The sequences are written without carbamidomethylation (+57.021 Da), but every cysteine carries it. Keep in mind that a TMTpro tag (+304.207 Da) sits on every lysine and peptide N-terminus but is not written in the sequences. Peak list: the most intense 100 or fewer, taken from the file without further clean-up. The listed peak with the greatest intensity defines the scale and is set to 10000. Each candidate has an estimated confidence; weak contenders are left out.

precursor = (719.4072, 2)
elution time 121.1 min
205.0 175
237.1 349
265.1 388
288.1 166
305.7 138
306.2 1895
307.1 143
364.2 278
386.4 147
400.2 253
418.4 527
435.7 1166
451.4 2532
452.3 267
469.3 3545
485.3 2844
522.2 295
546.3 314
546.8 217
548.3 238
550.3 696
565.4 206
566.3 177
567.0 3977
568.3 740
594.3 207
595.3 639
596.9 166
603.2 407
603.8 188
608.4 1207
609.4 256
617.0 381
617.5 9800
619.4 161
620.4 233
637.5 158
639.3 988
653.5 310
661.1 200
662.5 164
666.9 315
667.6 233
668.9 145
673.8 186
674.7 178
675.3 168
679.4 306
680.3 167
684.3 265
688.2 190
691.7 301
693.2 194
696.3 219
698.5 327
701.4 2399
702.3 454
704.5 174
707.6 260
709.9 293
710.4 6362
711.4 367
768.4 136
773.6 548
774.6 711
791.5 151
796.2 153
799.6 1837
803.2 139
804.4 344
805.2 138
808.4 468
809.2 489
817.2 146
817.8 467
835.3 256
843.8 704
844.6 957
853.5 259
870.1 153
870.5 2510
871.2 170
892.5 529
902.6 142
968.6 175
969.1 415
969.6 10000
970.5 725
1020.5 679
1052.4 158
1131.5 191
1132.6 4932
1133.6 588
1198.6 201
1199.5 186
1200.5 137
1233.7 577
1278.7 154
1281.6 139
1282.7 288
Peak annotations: 306.2 y2, 418.4 b1, 469.3 y3, 546.3 b2, 550.3 y4-H2O, 568.3 y4, 603.2 b3, 639.3 y5, 710.4 parent-H2O^2, 799.6 b5, 835.3 y7, 853.5 b6-NH3, 870.5 b6, 892.5 y8, 969.6 b7, 970.5 b7+i, 1020.5 y9, 1132.6 b8, 1133.6 b8+i, 1233.7 b9
Best match: LQGPVAVYTW [very high]
Modifications: only the fixed ones; Chemical formula: C63[13C]7H105N13[15N]2O17; Calculated monoisotopic mass: 1436.7988 Da; Precursor mass error: +0.7 ppm; Bonds covered: 8 of 9; Protein: Neural cell adhesion molecule 1 (Ncam1, P13595); Residues: 409-418; Termini: one end was not made by the enzyme; Residues whose order the peaks leave open: P4-V5

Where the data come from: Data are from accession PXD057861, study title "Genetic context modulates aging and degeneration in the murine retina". Sample from Mus musculus. Conditions of this sample: material: retina; mixed conditions: nine mouse strains at 4, 12 and 18 months, both sexes, plus pooled carrier channel. The protease here was trypsin. Instrument and fragmentation method: Orbitrap Eclipse, CID. MS2 resolution: low (0.5 m/z tolerance).